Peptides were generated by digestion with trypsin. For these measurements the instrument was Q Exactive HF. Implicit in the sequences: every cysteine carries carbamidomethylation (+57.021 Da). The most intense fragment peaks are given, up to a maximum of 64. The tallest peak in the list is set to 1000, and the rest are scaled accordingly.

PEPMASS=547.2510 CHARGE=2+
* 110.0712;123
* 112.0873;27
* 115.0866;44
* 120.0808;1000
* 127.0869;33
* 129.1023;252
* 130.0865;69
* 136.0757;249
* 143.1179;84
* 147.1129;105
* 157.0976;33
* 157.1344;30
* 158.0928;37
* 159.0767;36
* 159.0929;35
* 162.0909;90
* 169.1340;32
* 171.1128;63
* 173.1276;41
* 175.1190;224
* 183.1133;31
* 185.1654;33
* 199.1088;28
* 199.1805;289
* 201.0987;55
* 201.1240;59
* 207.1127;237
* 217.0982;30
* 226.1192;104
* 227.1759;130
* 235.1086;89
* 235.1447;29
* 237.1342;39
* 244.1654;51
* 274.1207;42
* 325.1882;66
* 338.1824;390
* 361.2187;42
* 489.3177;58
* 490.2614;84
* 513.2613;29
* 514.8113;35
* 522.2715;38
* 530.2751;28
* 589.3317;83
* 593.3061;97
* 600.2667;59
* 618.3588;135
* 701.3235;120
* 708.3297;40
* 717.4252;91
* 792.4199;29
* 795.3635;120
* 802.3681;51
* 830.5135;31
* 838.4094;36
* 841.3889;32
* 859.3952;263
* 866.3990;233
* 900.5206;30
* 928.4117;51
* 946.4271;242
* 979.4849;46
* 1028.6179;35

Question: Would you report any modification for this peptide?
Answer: The answer is no.

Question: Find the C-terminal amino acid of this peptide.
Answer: R, that is, arginine.

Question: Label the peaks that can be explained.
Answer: imm. R-NH3 (112.0873); imm. F (120.0808); imm. Y (136.0757); y1-NH3 (158.0928); int. GT (159.0767); y1 (175.1190); a2 (207.1127); b2-H2O (217.0982); b2 (235.1086); b3-H2O (274.1207); y2 (338.1824); y5 (701.3235); y6 (802.3681); y7-H2O (841.3889); y7 (859.3952); y8-H2O (928.4117); y8 (946.4271)

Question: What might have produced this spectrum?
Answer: FSGTTFDYR
Confidence: 99%

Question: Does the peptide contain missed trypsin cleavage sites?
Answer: It has none.

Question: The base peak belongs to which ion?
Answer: The peak at m/z 120.0808 is assigned to imm. F, which represents the immonium ion of phenylalanine.